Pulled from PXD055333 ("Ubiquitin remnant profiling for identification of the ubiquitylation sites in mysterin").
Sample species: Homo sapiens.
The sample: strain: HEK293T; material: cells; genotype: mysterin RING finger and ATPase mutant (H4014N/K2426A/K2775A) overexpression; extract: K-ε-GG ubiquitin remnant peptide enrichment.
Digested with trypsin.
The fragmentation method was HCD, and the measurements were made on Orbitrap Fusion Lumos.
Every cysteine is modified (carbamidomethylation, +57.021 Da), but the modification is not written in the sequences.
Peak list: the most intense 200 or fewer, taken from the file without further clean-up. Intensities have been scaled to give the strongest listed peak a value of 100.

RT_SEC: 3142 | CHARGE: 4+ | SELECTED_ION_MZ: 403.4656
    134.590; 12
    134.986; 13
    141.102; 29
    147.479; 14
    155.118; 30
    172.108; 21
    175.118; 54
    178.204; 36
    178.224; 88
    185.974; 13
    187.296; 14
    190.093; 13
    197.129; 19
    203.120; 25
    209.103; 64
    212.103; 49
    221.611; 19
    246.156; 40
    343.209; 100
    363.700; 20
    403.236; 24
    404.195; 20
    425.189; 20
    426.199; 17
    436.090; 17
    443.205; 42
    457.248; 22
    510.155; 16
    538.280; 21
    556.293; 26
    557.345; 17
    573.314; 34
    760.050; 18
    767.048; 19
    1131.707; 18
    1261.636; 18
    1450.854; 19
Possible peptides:
1. HAFSLK[GG]QLDNPAR - 0.99
Modified residues: a diglycine remnant of ubiquitin on K6
Chemical formula: C70H111N23O21
Monoisotopic mass: 1609.8325 Da
Precursor error: +0.5 ppm
Share of listed intensity explained: 44%
Bond coverage: 7 of 12
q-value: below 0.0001
Protein: Ubiquitin carboxyl-terminal hydrolase 5 (USP5, P45974)
Protein positions: 179-191
Organism: Homo sapiens
Measured neutral mass: 1609.833 Da
Residues whose order the peaks leave open: H1-A2, F3-S4, K6-D9
Explained peaks: y1 = 175.118, y2 = 246.156, y3 = 343.209, y3 2+ = 172.108, y4 = 457.248, b2 = 209.103, b4 = 443.205, b5 = 556.293, b4-H2O = 425.189, b5-H2O = 538.280, int. NP = 212.103